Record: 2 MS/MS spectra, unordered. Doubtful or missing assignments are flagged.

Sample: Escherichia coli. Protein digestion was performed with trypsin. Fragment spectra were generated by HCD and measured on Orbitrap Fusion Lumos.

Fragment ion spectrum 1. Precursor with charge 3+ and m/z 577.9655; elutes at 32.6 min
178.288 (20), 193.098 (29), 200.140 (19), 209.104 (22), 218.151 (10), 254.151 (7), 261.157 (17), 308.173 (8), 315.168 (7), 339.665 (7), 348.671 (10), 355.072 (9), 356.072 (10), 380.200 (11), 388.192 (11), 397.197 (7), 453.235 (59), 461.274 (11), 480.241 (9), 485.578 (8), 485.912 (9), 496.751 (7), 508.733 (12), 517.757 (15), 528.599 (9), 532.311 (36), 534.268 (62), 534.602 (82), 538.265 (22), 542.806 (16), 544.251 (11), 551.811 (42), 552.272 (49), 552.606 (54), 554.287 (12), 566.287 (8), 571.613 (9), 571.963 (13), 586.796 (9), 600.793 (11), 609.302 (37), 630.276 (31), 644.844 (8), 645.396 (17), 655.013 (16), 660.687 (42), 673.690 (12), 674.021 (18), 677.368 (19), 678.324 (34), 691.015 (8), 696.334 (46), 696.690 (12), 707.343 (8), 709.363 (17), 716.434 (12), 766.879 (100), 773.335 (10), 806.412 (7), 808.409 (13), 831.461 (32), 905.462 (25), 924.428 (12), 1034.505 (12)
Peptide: AKDEADE[Methyl]KDAIATVNK
P(correct): 90%
Ions assigned:
y2: 261.157
y4: 461.274
y5: 532.311
y6: 645.396
y7: 716.434
y8: 831.461
y10^2: 551.811
y12^2: 644.844
y13^2: 709.363
y14^2: 766.879
y15^3: 554.287
b2: 200.140
b3: 315.168
b6: 630.276
b7: 773.335
b9^2: 508.733
b10^2: 544.251
b11^2: 600.793
y10-18^2: 542.806
b13-17^2: 678.324
parent-18^3: 571.963

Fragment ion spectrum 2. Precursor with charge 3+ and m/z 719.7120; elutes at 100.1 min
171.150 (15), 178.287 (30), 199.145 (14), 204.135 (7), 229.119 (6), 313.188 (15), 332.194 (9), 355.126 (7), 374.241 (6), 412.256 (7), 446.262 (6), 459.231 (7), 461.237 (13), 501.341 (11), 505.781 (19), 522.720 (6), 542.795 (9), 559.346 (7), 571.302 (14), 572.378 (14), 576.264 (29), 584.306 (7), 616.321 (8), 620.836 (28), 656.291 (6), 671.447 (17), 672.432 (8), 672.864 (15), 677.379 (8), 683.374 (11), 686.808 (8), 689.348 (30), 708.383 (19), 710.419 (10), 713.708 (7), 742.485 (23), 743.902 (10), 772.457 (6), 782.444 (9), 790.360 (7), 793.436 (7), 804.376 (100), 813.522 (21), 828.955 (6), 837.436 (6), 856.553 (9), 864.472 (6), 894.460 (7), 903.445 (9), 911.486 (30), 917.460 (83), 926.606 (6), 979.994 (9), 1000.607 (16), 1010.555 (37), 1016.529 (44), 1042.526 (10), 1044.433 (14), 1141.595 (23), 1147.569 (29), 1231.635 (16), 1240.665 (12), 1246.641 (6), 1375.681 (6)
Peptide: VVNVGDVVEVMVLDIDE[Methyl]E[Methyl]R
P(correct): 50%
Could also be: VVNVGDVVEVMVLDIDEE[Methyl]R[Methyl] 40%; something unlisted 10%
Positional isomers that this scan does not fully resolve.
Ions assigned for the first candidate:
y3: 461.237
y4: 576.264
y5: 689.348
y6: 804.376
y7: 917.460
y7^2: 459.231
y8: 1016.529
y9: 1147.569
y10: 1246.641
y11: 1375.681
y17^2: 979.994
b2: 199.145
b3: 313.188
b4: 412.256
b6: 584.306
b7: 683.374
b8: 782.444
b9: 911.486
b10: 1010.555
b11: 1141.595
b12: 1240.665
b9-17: 894.460
a2: 171.150
parent-18^3: 713.708
internal VE: 229.119